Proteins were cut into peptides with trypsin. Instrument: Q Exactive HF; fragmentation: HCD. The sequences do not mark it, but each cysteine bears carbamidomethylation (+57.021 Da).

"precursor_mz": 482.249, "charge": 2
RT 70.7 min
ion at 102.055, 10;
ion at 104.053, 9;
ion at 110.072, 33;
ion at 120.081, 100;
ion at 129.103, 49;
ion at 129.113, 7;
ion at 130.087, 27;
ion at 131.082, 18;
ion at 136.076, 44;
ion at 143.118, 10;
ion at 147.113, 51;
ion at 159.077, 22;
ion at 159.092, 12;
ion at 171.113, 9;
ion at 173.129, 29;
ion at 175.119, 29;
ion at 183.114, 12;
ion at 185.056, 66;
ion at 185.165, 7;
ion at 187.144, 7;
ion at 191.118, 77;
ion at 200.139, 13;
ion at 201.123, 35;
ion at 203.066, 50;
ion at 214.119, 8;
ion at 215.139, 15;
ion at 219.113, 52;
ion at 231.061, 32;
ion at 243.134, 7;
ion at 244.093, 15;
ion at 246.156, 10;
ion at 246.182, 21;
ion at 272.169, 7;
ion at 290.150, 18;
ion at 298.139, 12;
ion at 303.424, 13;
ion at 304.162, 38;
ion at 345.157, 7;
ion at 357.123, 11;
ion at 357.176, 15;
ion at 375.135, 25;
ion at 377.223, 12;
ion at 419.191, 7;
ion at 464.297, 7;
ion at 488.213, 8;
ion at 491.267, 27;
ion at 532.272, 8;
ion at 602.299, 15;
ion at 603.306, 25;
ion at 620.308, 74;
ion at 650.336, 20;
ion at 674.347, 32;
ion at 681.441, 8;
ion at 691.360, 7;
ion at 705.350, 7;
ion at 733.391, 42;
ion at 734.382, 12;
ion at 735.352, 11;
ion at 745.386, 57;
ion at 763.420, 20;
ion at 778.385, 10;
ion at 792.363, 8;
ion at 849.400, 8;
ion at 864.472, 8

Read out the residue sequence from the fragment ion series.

The precursor, m/z 482.249 with charge state 2+, has neutral mass 962.483 Da.

From the C-terminus, the y series, with water plus one proton (19.018) as its origin:
y1 175.119: +156.101 = R
y2 304.162: +129.043 = E
y3 419.191: +115.029 = D
y4 532.272: +113.081 = L/I
y5 603.306: +71.034 = A
y6 674.347: +71.041 = A
y7 745.386: +71.039 = A
Last y -> MH+ (whole peptide): 218.10 = a mass that would fit A + F

b series from the N-terminal end, starting value H+ (1.007):
b2 219.113: +218.106 = a mass that would fit A + F
b3 290.150: +71.037 = A

Result: [gap 218.106]AAALDER, incomplete where a mass is shown. Mass does not tell L from I, so L stands for either.

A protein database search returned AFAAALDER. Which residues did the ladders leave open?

AF accounts for the 218.106 gap (calc. 218.106).
Total: 962.482 Da calculated, 962.483 Da from the precursor.

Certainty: very strong, 99%
Peak labels: Imm-F at 120.08; a2 at 191.12; y7 at 745.39; b2 at 219.11; y2 at 304.16; y6 at 674.35; y1 at 175.12; y5 at 603.31; b3 at 290.15; Imm-E at 102.06; int AAA at 214.12; y4 at 532.27; Imm-R at 129.11; y3 at 419.19